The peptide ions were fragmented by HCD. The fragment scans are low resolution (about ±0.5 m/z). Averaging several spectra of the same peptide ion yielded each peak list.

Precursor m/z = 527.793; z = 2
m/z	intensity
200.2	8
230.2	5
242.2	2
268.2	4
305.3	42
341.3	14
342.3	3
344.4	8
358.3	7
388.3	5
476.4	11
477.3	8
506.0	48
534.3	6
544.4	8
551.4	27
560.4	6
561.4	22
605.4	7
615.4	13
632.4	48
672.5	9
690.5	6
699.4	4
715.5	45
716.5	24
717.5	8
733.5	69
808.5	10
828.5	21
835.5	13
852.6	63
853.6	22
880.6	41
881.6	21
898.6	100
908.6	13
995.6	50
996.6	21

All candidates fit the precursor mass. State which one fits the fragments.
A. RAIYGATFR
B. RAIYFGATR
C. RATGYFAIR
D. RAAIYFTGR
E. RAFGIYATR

A.

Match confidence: almost certain, 99%
Marked peaks: y5 at 551.4; y8 at 898.6; b3 at 341.3; b5 at 561.4; b6 at 632.4; b7 at 733.5; b8 at 880.6; y2-NH3 at 305.3; y5-NH3 at 534.3; b5-NH3 at 544.4; b6-NH3 at 615.4; b7-H2O at 715.5; a2 at 200.2; y4-H2O or a4 at 476.4